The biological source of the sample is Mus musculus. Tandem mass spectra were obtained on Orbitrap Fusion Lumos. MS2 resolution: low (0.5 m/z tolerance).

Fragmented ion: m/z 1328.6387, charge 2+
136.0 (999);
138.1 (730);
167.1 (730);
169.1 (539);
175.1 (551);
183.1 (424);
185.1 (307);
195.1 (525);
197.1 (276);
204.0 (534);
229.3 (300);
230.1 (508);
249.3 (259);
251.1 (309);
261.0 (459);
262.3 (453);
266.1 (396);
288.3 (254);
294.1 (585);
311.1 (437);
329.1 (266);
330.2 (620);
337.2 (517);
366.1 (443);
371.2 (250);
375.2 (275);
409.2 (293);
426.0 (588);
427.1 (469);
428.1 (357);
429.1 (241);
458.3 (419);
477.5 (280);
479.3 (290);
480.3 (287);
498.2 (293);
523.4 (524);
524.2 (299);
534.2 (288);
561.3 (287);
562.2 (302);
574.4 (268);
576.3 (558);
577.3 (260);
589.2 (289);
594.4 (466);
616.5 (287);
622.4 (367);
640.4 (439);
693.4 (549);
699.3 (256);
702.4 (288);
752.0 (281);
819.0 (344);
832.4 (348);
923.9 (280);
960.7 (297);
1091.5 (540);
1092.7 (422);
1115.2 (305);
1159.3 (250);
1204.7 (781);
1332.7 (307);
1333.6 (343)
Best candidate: VS(+79.97)PVNDVDVGVYQLMQSEQLLSR
Chance of being right: 99%
Other contenders: none in contention
Mods: phosphorylation on S2 | Elemental formula: C111H183N30O41PS | Calculated monoisotopic mass: 2655.2615 Da | Error: +0.5 ppm | Precursor neutral mass: 2655.263 Da | Residues the ladder does not order: V1-Y12, S17-E18, Q19-L20
Peaks accounted for:
* 175.1 = y1
* 262.3 = y2
* 375.2 = y3
* 616.5 = y5
* 832.4 = y7
* 960.7 = y8
* 1091.5 = y9
* 1204.7 = y10
* 1332.7 = y11
* 169.1 = b2-H3PO4
* 266.1 = b3-H3PO4
* 479.3 = b5-H3PO4
* 594.4 = b6-H3PO4
* 693.4 = b7-H3PO4
* 136.0 = imm. Y